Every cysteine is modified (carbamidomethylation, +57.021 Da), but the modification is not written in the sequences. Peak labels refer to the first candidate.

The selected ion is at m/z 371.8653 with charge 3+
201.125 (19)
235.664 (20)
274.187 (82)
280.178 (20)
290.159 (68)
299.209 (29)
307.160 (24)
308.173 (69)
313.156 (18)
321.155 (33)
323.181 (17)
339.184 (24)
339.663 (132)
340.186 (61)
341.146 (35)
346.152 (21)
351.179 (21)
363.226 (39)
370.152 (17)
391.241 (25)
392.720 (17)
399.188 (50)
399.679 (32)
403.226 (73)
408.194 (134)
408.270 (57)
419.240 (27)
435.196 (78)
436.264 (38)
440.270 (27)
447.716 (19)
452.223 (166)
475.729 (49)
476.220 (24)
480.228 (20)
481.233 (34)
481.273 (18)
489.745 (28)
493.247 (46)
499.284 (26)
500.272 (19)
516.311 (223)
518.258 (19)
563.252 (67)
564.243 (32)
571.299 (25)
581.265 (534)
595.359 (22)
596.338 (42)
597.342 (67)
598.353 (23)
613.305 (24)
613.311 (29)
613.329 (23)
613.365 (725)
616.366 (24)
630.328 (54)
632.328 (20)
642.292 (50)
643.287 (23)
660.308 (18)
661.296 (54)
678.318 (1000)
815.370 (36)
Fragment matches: y3 +NYR 452.223; y4 +E 581.265; y5 +P 678.318; y5(2+) 339.663; y6 +H 815.370; y6(2+) 408.194; y8(2+) +GI 493.247; b3 +KGI 299.209; b4 +H 436.264; y2-NH3 321.155; y3-NH3 435.196; y4-H2O 563.252; y4-NH3 564.243; y5-H2O 660.308; y5-NH3 661.296; y6-H2O(2+) 399.188; y6-NH3(2+) 399.679; b4-NH3 419.240; a4 408.270; internal GIH 308.173; internal PEN 341.146
Candidates:
  KGIHPENYR (confidence 0.99)
Elemental formula: C49H76N16O14
Calculated monoisotopic mass: 1112.5727 Da
Error: +1.2 ppm
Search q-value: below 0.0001
Measured neutral mass: 1112.574 Da
Order not fixed by the main ion series: G2-I3, N7-R9

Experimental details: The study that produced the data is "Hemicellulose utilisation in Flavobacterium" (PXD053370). The origin of the sample is Flavobacterium sp. F52. Sample conditions: material: whole cells; medium: minimal A medium with glucose. The digestion used trypsin. Tandem mass spectra were obtained on Orbitrap Fusion.